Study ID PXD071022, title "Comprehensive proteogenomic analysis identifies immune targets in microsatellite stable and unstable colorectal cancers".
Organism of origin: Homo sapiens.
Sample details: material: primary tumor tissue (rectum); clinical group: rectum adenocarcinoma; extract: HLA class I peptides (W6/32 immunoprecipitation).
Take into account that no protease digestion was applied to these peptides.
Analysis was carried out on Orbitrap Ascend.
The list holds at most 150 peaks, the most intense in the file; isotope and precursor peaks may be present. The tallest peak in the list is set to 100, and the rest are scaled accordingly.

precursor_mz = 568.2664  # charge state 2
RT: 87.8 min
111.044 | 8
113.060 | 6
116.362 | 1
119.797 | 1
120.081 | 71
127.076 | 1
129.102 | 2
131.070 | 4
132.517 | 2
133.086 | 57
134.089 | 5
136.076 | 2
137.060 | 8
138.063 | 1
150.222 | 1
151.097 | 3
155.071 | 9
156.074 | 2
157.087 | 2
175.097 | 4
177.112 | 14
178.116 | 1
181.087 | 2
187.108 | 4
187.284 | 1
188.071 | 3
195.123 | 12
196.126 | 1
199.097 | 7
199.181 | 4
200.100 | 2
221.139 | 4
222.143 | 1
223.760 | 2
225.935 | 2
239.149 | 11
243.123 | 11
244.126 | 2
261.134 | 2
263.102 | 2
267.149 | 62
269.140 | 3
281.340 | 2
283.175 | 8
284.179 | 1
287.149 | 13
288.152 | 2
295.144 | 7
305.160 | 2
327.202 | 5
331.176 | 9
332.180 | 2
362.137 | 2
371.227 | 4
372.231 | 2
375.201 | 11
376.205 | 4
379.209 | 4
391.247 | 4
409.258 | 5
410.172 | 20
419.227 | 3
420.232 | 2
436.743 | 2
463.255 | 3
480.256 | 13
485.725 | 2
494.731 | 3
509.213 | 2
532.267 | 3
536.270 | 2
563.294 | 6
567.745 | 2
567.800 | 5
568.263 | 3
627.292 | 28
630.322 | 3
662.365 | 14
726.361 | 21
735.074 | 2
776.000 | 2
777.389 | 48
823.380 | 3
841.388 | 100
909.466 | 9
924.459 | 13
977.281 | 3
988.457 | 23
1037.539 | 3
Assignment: FFDVM[+15.9949]TGRF
Confidence in the match: 99%
Chemical formula: C53H74N12O14S; Precursor error: +1.3 ppm; Intensity explained: 58%; Observed mass: 1134.518 Da; Residues the ladder does not order: G7-R8
Peaks accounted for: 120.081 = Imm-F; 263.102 = internal FD; 267.149 = a2; 295.144 = b2; 305.160 = y2-NH3; 362.137 = internal DVM[+15.9949]; 379.209 = y3; 410.172 = b3; 480.256 = y4; 485.725 = b8++; 494.731 = y8++; 536.270 = precursor-CH4SO++; 563.294 = y5-CH4SO; 568.263 = precursor++; 627.292 = y5; 662.365 = y6-CH4SO; 726.361 = y6; 777.389 = y7-CH4SO; 823.380 = y7-H2O; 841.388 = y7; 924.459 = y8-CH4SO; 988.457 = y8